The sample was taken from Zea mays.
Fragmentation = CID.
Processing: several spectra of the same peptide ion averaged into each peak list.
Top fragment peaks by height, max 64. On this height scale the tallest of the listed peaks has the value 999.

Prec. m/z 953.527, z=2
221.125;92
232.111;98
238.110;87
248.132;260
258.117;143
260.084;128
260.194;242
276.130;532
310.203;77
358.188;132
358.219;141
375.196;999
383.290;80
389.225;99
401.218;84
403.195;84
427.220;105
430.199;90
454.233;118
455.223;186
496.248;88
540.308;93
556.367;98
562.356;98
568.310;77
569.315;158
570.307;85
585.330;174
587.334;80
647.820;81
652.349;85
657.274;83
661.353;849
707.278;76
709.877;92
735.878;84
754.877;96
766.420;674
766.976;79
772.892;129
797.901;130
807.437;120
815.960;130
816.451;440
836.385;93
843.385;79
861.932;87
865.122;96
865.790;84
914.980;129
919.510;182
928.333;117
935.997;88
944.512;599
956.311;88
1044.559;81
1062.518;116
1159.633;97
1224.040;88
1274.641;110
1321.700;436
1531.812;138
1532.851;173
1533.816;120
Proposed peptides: {"QFVPLPGTFIFNGIDLK": "90%"}
Modifications: none; Elemental formula: C93H140N20O23; Calculated mass: 1905.0400 Da; Backbone bonds with an ion: 6 of 16; Order not shown by the fragments: Q1-F2, P4-L5, P6-F9, I10-I14, L16-K17
Annotated peaks:
- 248.132: a2
- 258.117: b2-H2O
- 260.194: y2
- 276.130: b2
- 358.188: y3-NH3
- 375.196: b3
- 403.195: int PGTF
- 454.233: b4-H2O
- 455.223: b4-NH3
- 568.310: b5-NH3
- 585.330: b5
- 652.349: y12-H2O++
- 661.353: y12++
- 766.420: y14++
- 807.437: y15-NH3++
- 815.960: y15++
- 919.510: y8
- 944.512: prec-H2O++
- 1321.700: y12
- 1531.812: b14